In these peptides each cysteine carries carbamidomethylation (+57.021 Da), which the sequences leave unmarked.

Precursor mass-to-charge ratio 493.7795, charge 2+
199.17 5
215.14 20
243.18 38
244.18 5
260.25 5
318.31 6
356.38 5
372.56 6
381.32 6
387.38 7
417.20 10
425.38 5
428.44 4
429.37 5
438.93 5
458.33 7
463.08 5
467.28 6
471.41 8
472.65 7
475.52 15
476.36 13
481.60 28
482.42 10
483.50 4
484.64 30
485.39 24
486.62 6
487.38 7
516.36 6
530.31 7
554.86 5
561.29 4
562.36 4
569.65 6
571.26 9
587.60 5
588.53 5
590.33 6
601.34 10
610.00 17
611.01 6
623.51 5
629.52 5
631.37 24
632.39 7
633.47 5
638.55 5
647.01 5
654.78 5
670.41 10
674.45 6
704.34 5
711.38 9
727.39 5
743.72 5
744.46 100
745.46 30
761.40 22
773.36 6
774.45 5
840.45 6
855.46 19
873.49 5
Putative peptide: LEIDQQLK (very strong)
Monoisotopic mass: 985.5444 Da
Intensity explained: 45%
Cleavages seen: 6 of 7
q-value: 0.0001
Neutral mass: 985.544 Da
Order not fixed by the main ion series: none
Interpreted peaks:
a2	215.14
b2	243.18
y2	260.25
b3	356.38
b4	471.41
parent-H2O++	484.64
y4	516.36
a5	571.26
y5	631.37
y5 isotope	632.39
y6	744.46
y6 isotope	745.46
b7	840.45
y7-H2O	855.46
y7	873.49

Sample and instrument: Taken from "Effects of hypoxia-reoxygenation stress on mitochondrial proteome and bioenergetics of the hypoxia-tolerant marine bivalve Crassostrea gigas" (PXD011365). The material is from Magallana gigas. enzyme=trypsin. Fragments were measured at unit resolution, so match them within 0.5 m/z.